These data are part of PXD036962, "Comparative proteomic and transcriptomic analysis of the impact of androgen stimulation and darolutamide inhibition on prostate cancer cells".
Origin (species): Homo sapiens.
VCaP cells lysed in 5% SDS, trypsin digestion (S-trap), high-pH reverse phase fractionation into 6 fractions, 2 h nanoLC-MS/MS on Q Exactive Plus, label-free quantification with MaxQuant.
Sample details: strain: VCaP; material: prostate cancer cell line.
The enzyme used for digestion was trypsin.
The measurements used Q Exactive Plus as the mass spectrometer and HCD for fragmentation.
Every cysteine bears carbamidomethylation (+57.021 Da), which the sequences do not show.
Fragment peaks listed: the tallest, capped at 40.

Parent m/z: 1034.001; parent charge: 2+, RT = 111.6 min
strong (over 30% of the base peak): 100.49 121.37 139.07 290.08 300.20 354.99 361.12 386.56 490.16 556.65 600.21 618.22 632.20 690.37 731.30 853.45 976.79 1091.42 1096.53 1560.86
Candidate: [Formyl]-NM[Oxidation]AEQIIQEIYSQIQSK
Certainty: tentative, 40%
Runners-up: anything else [tentative, 60%]
Neutral mass: 2065.987 Da
Identified fragments:
290.08,b2
361.12,b3
490.16,b4
600.21,b5-H2O
618.22,b5
690.37,y6
731.30,b6
853.45,y7
1560.86,y13-NH3